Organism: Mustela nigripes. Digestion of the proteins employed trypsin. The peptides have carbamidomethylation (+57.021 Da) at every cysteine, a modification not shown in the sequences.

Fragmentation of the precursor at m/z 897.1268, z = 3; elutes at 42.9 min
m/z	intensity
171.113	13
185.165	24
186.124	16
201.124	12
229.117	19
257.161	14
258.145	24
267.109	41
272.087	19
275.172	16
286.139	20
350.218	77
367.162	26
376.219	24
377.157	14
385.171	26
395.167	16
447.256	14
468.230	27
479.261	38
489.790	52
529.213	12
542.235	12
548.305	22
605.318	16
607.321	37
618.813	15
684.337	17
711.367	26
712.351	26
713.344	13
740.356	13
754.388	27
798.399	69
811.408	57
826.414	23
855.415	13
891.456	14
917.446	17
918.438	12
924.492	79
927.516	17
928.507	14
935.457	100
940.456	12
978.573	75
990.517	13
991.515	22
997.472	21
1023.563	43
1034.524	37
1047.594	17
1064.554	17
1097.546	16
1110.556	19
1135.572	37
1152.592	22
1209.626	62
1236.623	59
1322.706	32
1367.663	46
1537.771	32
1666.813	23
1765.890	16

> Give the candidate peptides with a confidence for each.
{"VIHEQFGIVEGLMTTVHSYTATQK": "99%"}

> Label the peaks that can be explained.
171.113 internal GI | 185.165 a2+ | 201.124 internal TV | 229.117 internal VE | 257.161 y2-H2O+ | 258.145 y2-NH3+ | 267.109 internal HE | 275.172 y2+ | 286.139 internal VEG | 350.218 b3+ | 376.219 y3+ | 377.157 internal HEQ-H2O | 395.167 internal HEQ | 447.256 y4+ | 468.230 y8++ | 479.261 b4+ | 542.235 internal HEQF | 548.305 y5+ | 605.318 b11++ | 607.321 b5+ | 618.813 y11++ | 684.337 y12++ | 711.367 y6+ | 754.388 b6+ | 798.399 y7+ | 811.408 b7+ | 826.414 y22+++ | 891.456 parent-NH3+++ | 917.446 y8-H2O+ | 918.438 y8-NH3+ | 924.492 b8+ | 935.457 y8+ | 1023.563 b9+ | 1034.524 y9+ | 1097.546 y20-NH3++ | 1135.572 y10+ | 1209.626 b11+ | 1236.623 y11+ | 1322.706 b12+ | 1367.663 y12+ | 1537.771 y14+ | 1666.813 y15+ | 1765.890 y16+